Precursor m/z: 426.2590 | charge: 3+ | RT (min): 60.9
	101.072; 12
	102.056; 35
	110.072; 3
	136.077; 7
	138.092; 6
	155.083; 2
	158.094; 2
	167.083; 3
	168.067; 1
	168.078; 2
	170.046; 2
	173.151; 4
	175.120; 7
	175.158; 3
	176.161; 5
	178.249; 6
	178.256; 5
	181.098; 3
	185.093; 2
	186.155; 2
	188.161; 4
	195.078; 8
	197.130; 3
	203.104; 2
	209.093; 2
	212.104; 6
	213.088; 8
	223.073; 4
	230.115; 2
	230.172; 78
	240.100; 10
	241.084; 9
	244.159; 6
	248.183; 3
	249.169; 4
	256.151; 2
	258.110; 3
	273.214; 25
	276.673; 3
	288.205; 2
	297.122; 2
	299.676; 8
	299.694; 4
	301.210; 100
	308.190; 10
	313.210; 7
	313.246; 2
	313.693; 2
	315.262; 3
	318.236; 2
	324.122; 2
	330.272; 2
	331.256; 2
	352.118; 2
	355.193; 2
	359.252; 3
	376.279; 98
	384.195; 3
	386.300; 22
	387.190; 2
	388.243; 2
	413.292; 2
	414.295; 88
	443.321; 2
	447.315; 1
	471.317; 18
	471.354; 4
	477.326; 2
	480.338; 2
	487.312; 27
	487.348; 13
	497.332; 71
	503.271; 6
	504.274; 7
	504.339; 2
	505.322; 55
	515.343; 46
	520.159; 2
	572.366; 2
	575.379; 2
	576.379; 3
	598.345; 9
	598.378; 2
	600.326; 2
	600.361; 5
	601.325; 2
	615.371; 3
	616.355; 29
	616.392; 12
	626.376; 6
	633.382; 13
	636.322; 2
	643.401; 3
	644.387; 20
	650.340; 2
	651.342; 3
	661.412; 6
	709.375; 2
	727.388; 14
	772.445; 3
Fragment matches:
mz,ion
376.279,y1 +K[TMT6plex]
505.322,y2 +E
633.382,y3 +Q
301.210,b1 +[TMT6plex]-A
414.295,b2 +L
515.343,b3 +T
644.387,b4 +E
772.445,b5 +Q
359.252,y1-NH3
487.312,y2-H2O
244.159,y2-H2O^2
615.371,y3-H2O
616.355,y3-NH3
308.190,y3-H2O^2
497.332,b3-H2O
626.376,b4-H2O
273.214,a1
386.300,a2
487.348,a3
616.392,a4
230.115,internal EQ-CO
240.100,internal EQ-H2O
258.110,internal EQ
101.072,imm(Q)
102.056,imm(E)
230.172,cleaved tag
Leading candidate: [TMT6plex]-ALTEQEK[TMT6plex] 0.98
Molecular formula: C50[13C]8H99N11[15N]2O18
Calculated monoisotopic mass: 1275.7440 Da
Error: +8.7 ppm
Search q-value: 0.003
From protein: 4Fe-4S ferredoxin iron-sulfur binding domain protein (Dhaf_1983, B8FRA8)
Residues: 109-115
Species: Desulfitobacterium hafniense
Observed mass: 1275.755 Da
Residues whose order the peaks leave open: none

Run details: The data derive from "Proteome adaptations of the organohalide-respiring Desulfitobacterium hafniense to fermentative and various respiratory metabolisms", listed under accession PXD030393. Sample origin: Desulfitobacterium hafniense DCB-2. Recorded for this sample: strain: DCB-2; material: cells; extract: OFF-Gel peptide fraction; fraction: 02. Proteolytic enzyme: trypsin. Mass spectrometer Orbitrap Fusion Lumos, fragmentation HCD.